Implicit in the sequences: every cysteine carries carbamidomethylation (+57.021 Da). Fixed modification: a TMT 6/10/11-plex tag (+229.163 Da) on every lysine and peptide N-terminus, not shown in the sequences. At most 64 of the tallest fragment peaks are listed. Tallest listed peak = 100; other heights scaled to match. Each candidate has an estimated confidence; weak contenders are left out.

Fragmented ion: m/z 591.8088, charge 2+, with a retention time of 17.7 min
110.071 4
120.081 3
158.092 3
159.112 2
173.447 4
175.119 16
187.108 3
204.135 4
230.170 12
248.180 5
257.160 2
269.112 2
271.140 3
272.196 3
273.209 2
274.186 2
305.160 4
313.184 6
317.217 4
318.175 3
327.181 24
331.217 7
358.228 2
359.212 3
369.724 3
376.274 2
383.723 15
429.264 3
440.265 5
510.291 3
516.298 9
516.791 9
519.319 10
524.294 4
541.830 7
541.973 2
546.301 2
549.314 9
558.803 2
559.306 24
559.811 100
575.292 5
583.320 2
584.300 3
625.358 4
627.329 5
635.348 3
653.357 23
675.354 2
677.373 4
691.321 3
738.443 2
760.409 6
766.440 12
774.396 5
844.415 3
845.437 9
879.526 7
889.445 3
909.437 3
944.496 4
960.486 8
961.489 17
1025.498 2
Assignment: EM(+15.99)ANFAVR
Certainty: probable, 90%
PTMs: oxidation on M2; Elemental formula: C48[13C]4H84N13[15N]O15S; Monoisotopic mass: 1181.6066 Da; Mass error: -3.0 ppm; Share of listed intensity explained: 40%; Backbone bonds with an ion: 5 of 7; Precursor neutral mass: 1181.603 Da; Order not fixed by the main ion series: A3-N4, F5-A6
Peak assignments: y1 175.119 | y2 274.186 | y6 677.373 | b1 359.212 | b4 691.321 | b6 909.437 | y1-17 158.092 | y2-17 257.160 | y7-64 760.409 | b4-64 627.329 | b5-64 774.396 | b6-64 845.437 | b7-64 944.496 | a1 331.217 | parent-64^2+ 559.811 | immonium F 120.081 | tag ion 230.170

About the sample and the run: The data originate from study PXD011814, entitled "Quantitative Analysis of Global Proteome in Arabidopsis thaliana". Sample origin: Arabidopsis thaliana. Quantitative proteomics of Arabidopsis thaliana seedlings comparing the gr1 mutant with wild type. Samples were TMT 6-plex labelled, pooled and fractionated by high pH reverse-phase HPLC, so each run is one fraction of the mixed sample. The protease used was trypsin. The instrument was Q Exactive, and the fragmentation method was HCD.